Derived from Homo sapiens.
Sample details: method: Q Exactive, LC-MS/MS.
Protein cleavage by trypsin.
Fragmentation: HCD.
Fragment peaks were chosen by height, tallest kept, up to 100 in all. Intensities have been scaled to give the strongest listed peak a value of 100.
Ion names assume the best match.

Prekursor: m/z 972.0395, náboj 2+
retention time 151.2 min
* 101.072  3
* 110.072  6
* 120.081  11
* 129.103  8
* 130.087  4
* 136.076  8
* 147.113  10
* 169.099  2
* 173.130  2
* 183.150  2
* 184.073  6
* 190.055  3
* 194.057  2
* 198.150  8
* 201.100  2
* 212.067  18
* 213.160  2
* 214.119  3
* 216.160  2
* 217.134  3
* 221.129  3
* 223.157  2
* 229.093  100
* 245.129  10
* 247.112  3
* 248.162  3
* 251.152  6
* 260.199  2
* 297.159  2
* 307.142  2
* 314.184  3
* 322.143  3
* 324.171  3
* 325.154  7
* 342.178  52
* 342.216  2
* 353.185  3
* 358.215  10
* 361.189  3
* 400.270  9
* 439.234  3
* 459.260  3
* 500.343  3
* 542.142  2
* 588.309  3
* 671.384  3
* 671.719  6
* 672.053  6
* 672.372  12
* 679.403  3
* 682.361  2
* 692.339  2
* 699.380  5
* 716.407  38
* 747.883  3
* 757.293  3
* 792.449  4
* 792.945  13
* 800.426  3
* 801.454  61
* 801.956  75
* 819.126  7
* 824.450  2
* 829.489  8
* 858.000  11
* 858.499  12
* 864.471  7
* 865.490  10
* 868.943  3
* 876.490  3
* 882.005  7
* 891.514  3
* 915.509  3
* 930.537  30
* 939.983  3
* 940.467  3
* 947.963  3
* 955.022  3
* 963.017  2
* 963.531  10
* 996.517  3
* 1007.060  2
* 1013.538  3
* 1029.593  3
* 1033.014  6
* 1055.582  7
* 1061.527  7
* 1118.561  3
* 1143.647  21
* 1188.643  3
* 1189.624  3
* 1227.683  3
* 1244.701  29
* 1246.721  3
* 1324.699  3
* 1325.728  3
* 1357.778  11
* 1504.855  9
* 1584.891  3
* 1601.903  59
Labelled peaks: 147.113 y_1+, 248.162 y_2+, 716.407 y_7+, 829.489 y_8+, 930.537 y_9+, 1029.593 y_10+, 1143.647 y_11+, 1244.701 y_12+, 1357.778 y_13+, 679.403 y_13++, 1504.855 y_14+, 1601.903 y_15+, 801.454 y_15++, 858.000 y_16++, 229.093 b_2+, 342.178 b_3+, 439.234 b_4+, 699.380 b_6+, 800.426 b_7+, 1013.538 b_9+, 1227.683 b_11+, 129.103 y_1-H2O+, 130.087 y_1-NH3+, 358.215 y_4-H2O+, 1584.891 y_15-NH3+, 792.449 y_15-H2O++, 792.945 y_15-NH3++, 212.067 b_2-NH3+, 324.171 b_3-H2O+, 325.154 b_3-NH3+, 682.361 b_6-NH3+, 996.517 b_9-NH3+, 201.100 a_2+, 314.184 a_3+, 671.384 a_6+, 963.531 precursor-NH3++, 214.119 int(NV), 217.134 int(PF-CO), 245.129 int(PF), 459.260 int(PFLT), 672.372 int(PFLTNV), 120.081 Imm-F, 801.956 y_15++ M+1, 858.499 y_16++ M+1
What it could be:
  NNLPFLTNVTLPRSGATK | 0.99
Modified residues: none
Elemental formula: C86H143N25O26
Intensity explained: 76%
Backbone bonds with an ion: 12 of 17
Protein: Acyl-CoA:lysophosphatidylglycerol acyltransferase 1 (LPGAT1, Q92604)
Protein positions: 202-219
Taxon: Homo sapiens
Residues the ladder does not order: P12-A16